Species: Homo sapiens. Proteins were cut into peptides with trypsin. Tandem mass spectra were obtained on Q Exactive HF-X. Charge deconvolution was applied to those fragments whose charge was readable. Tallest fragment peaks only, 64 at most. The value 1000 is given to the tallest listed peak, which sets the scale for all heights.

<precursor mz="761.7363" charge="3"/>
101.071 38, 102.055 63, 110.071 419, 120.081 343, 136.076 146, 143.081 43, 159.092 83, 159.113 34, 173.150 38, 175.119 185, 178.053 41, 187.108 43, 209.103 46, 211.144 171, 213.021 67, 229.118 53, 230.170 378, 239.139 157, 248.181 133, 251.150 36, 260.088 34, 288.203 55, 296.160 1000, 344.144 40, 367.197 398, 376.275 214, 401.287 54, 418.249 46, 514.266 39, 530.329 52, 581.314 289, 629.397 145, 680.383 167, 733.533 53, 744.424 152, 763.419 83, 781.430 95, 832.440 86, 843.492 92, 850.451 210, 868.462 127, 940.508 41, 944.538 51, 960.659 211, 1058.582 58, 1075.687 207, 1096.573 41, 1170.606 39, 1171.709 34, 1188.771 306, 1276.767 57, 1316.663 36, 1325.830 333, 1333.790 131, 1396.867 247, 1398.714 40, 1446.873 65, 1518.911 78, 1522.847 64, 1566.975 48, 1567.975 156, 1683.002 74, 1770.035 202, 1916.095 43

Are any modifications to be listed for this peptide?
The answer is yes: a TMT 6/10/11-plex tag on the N-terminus.

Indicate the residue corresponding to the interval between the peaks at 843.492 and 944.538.
The spacing of 101.046 matches threonine (T), whose residue mass is 101.048.

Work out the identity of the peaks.
- y(1)+ +R, 175.119
- y(2)+ +L, 288.203
- y(3)+ +I, 401.287
- y(4)+ +E, 530.329
- y(5)+ +V, 629.397
- y(6)+ +D, 744.424
- y(7)+ +V, 843.492
- y(8)+ +T, 944.538
- y(9)+ +N, 1058.582
- y(11)+ +EE, 1316.663
- b(2)+ +(tmt)-TS, 418.249
- b(3)+ +Y, 581.314
- b(4)+ +V, 680.383
- b(5)+ +T, 781.430
- b(6)+ +S, 868.462
- b(8)+ +VE, 1096.573
- y(10)-NH3+, 1170.606
- y(12)-NH3+, 1398.714
- b(5)-H2O+, 763.419
- b(6)-H2O+, 850.451
- DVE internal, 344.144
- E immonium, 102.055
- Y immonium, 136.076
- tag ion, 230.170

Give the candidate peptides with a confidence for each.
1) (tmt)-TSYVTSVEENTVDVEILR	0.99

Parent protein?
Desmocollin-2 (DSC2, Q02487), residues 358 to 375.